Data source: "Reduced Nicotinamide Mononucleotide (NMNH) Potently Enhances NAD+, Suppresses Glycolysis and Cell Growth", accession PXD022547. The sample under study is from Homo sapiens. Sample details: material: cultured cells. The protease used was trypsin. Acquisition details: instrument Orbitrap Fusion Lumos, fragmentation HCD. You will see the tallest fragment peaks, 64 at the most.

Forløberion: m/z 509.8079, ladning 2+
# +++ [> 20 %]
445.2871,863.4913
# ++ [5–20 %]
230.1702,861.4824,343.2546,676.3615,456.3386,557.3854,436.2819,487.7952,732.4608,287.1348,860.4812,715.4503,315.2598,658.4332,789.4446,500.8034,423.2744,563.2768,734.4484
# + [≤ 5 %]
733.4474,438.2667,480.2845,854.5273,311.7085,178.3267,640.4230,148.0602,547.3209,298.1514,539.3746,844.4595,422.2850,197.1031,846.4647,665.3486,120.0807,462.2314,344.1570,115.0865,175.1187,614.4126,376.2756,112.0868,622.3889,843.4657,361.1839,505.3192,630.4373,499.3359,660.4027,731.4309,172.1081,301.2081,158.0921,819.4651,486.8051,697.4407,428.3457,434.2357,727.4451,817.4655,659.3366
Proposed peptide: [+229.1629]-LLTTGRE - confident
Modifications: a TMT 6/10/11-plex tag on the N-terminus
Elemental formula: C41[13C]4H80N11[15N]O14
Theoretical neutral mass: 1017.6021 Da
Error: -0.9 ppm
Bond coverage: 6 of 6
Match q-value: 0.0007
Source protein: Vacuolar protein sorting-associated protein VTA1 homolog (VTA1, Q9NP79)
Protein positions: 301-307
Species: Homo sapiens
Residues the ladder does not order: none
Explained peaks: 148.0602 = y1, 361.1839 = y3, 462.2314 = y4, 563.2768 = y5, 676.3615 = y6, 343.2546 = b1, 456.3386 = b2, 557.3854 = b3, 658.4332 = b4, 715.4503 = b5, 436.2819 = b6^2, 287.1348 = y2-NH3, 344.1570 = y3-NH3, 659.3366 = y6-NH3, 539.3746 = b3-H2O, 640.4230 = b4-H2O, 697.4407 = b5-H2O, 854.5273 = b6-NH3, 315.2598 = a1, 428.3457 = a2, 630.4373 = a4, 500.8034 = parent-H2O^2, 112.0868 = imm(R-NH3), 230.1702 = whole tag